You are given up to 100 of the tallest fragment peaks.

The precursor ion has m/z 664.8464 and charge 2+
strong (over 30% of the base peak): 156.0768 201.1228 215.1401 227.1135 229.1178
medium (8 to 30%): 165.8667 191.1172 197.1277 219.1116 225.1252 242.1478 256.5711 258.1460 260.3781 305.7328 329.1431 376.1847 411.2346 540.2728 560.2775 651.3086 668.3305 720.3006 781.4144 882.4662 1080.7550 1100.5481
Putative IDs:
1. VEFATLQEALAH: 99%
Precursor error: +0.8 ppm
Backbone bonds with an ion: 9 of 11
Protein match: Nuclear mitotic apparatus protein 1 (NUMA1, Q14980)
Position in protein: 1043-1054
Measured neutral mass: 1327.678 Da
Matched peaks: 156.0768 [y(1)], 191.1172 [int. FA-CO], 197.1277 [int. TL-H2O], 201.1228 [a(2)], 215.1401 [int. TL], 219.1116 [int. FA], 227.1135 [y(2)], 229.1178 [b(2)], 242.1478 [int. LQ], 329.1431 [int. QEA], 376.1847 [b(3)], 411.2346 [y(4)], 540.2728 [y(5)], 651.3086 [y(6)-NH3], 668.3305 [y(6)], 781.4144 [y(7)], 882.4662 [y(8)]

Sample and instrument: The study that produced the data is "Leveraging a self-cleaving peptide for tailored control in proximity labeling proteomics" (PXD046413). Sample species: Homo sapiens. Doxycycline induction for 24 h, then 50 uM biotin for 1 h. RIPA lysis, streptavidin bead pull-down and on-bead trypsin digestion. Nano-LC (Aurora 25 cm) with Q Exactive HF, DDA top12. Proteins were digested with trypsin. Acquired on Q Exactive HF. The software merged each recognised isotope cluster into one peak at charge 1.